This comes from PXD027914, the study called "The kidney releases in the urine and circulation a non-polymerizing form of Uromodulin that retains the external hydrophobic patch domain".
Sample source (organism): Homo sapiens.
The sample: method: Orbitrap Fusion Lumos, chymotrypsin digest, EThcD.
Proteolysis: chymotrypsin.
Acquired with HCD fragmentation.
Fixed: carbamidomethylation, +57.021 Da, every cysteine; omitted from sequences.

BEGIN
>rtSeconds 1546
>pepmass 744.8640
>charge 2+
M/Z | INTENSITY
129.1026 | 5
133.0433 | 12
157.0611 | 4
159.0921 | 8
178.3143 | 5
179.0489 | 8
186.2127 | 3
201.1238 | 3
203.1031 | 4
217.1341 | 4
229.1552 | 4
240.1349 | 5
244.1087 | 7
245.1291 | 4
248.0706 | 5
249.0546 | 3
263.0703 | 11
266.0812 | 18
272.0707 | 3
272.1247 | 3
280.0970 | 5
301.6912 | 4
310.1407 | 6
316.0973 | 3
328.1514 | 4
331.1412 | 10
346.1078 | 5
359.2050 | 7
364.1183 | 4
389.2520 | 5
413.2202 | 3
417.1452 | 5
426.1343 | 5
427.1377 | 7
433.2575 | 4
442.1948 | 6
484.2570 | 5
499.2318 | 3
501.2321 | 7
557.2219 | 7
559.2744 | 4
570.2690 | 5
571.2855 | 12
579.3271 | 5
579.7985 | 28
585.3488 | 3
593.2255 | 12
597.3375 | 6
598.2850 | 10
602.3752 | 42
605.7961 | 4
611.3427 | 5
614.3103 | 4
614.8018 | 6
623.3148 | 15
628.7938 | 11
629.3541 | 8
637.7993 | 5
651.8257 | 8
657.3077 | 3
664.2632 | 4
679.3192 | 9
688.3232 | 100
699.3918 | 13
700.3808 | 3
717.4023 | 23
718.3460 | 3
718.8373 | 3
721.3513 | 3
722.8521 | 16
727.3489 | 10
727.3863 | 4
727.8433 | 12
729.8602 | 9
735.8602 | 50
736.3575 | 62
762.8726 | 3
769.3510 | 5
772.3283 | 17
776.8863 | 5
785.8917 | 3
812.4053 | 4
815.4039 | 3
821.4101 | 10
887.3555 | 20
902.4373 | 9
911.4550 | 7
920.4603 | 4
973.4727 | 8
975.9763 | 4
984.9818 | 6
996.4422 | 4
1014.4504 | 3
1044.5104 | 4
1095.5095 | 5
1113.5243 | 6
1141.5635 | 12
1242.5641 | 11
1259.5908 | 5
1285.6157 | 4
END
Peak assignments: 736.36 parent-NH3 2+ | 735.86 parent-H2O 2+ | 602.38 y5 | 579.80 y11 2+ | 717.40 y6 | 887.36 b9 | 772.33 b8 | 623.31 y12 2+ | 699.39 y6-H2O | 571.29 y11-NH3 2+ | 1141.56 y11-NH3 | 628.79 b12 2+ | 331.14 b3 | 902.44 y8-NH3 | 679.32 b13 2+ | 651.83 y13 2+ | 159.09 imm W | 973.47 y9-NH3 | 244.11 b2 | 557.22 internal PAASDD | 442.19 internal PAASD | 614.80 y12-NH3 2+ | 570.27 b6 | 240.13 internal PAA | 389.25 y3 | 1044.51 y10-NH3 | 1285.62 y13-NH3 | 614.31 y12-H2O 2+ | 499.23 b5 | 585.35 y5-NH3 | 815.40 y7-NH3 | 700.38 y6-NH3 | 657.31 b7
Rank 1: WGSPAASDDGRRTL
Conf.: 99%
Mods: none; Share of listed intensity explained: 47%; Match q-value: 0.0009; Protein match: Inter-alpha-trypsin inhibitor heavy chain H4 (ITIH4, Q14624); Position in protein: 884-897; Organism: Homo sapiens; Neutral mass: 1487.713 Da; Order not fixed by the main ion series: P4-A5, G10-R11